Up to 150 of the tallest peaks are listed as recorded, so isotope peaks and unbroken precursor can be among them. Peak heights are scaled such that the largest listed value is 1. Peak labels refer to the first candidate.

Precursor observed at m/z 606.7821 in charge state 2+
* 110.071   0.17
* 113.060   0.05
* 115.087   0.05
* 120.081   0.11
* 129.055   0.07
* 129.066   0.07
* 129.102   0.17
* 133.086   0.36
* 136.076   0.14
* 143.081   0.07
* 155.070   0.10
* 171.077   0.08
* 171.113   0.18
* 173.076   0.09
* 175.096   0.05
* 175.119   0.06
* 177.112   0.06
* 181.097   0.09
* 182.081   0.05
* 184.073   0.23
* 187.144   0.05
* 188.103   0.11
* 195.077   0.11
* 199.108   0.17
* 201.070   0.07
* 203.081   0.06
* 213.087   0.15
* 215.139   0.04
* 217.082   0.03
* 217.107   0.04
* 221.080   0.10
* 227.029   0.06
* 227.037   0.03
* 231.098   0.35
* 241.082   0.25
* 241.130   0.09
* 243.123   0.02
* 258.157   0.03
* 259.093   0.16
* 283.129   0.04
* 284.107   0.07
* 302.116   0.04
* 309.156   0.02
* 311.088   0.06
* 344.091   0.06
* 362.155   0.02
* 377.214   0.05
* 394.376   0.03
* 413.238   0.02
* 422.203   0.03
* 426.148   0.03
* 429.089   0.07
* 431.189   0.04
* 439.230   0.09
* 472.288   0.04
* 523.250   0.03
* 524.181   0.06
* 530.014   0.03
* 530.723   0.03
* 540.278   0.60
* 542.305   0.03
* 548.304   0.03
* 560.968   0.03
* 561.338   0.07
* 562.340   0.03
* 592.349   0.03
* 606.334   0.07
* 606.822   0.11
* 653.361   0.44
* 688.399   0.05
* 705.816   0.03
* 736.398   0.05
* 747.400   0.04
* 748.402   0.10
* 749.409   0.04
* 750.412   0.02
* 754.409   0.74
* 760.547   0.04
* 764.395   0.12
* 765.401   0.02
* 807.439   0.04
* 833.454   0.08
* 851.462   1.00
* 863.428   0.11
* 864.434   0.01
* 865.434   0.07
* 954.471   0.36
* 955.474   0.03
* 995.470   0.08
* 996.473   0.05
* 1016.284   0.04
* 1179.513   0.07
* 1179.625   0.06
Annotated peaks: y1 +Y = 182.081, y2 +T = 283.129, y3 +R = 439.230, y4 +T = 540.278, y5 +I = 653.361, y6 +T = 754.409, y7 +P = 851.462, y8 +C = 954.471, b2 +EE = 259.093, y3-NH3 = 422.203, y4-NH3 = 523.250, y6-H2O = 736.398, y7-H2O = 833.454, b2-H2O = 241.082, b3-H2O = 344.091, a2 = 231.098, internal PT-CO = 171.113, internal CP-CO = 173.076, internal PT-H2O = 181.097, internal TI-CO = 187.144, internal PT = 199.108, internal CP = 201.070, internal TI = 215.139, internal TR = 258.157, internal CPT-H2O = 284.107, internal CPT = 302.116, internal PTIT = 413.238, internal TITR = 472.288, Y immonium = 136.076, y8 13C = 955.474
Suggested sequence: EECPTITRTY
Match probability: 99%
Calculated monoisotopic mass: 1211.5492 Da; Intensity explained: 55%; Backbone bonds with an ion: 8 of 9; Protein match: Adipocyte enhancer-binding protein 1 (AEBP1, Q8IUX7)

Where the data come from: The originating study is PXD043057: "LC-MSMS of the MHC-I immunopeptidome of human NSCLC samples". Organism of origin: Homo sapiens. The sample: material: lung tumor tissue; clinical group: non-small cell lung carcinoma; extract: MHC class I immunoprecipitation (W6/32), eluted peptides. Prep note: protease digestion skipped. The instrument was orbitrap.